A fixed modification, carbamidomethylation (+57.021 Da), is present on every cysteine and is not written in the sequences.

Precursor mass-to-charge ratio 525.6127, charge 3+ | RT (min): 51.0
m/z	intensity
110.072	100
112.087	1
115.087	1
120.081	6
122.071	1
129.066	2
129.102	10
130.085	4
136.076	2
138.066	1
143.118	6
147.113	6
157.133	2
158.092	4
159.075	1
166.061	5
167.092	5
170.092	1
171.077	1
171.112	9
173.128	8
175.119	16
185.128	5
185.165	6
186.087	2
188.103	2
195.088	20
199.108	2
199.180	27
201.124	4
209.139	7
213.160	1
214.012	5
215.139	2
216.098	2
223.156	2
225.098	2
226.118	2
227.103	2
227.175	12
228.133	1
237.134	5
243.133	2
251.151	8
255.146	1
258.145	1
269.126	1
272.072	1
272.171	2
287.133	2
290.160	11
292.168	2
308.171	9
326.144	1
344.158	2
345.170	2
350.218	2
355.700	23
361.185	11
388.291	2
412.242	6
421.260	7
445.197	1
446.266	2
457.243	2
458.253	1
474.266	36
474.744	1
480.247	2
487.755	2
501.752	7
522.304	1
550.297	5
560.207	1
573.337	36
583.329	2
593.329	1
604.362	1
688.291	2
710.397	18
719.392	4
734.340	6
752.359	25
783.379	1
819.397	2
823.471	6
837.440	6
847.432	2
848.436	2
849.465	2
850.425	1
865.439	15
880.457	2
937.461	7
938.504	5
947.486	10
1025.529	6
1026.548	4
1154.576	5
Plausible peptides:
1. HGLLESDIHVLGER - 0.99
Calculated monoisotopic mass: 1573.8213 Da
Cleavages seen: 12 of 13
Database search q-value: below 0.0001
Residues whose order the peaks leave open: G12-E13
What each peak is: 110.072 [imm. H] | 112.087 [imm. R-NH3] | 143.118 [int. GL-CO] | 158.092 [y1-NH3] | 167.092 [a2] | 171.112 [int. GL] | 175.119 [y1] | 185.165 [int. VL-CO] | 195.088 [b2] | 199.180 [int. LL-CO] | 209.139 [int. HV-CO] | 213.160 [int. VL] | 215.139 [int. LE-CO] | 223.156 [int. IH-CO] | 227.175 [int. LL] | 237.134 [int. HV] | 243.133 [int. LE] | 251.151 [int. IH] | 287.133 [y2-NH3] | 290.160 [b3-H2O] | 308.171 [b3] | 344.158 [y3-NH3] | 350.218 [int. IHV] | 355.700 [y6++] | 361.185 [y3] | 412.242 [y7++] | 421.260 [b4] | 457.243 [y4-NH3] | 474.266 [y4] | 501.752 [b9++] | 522.304 [a5] | 550.297 [b5] | 573.337 [y5] | 710.397 [y6] | 719.392 [y13++] | 734.340 [b7-H2O] | 752.359 [b7] | 823.471 [y7] | 837.440 [a8] | 847.432 [b8-H2O] | 865.439 [b8] | 938.504 [y8] | 1025.529 [y9] | 1154.576 [y10]

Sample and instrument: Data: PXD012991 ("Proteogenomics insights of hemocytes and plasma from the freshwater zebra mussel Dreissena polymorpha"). Sample from Dreissena polymorpha. The protease here was trypsin. The instrument in this experiment was Q Exactive.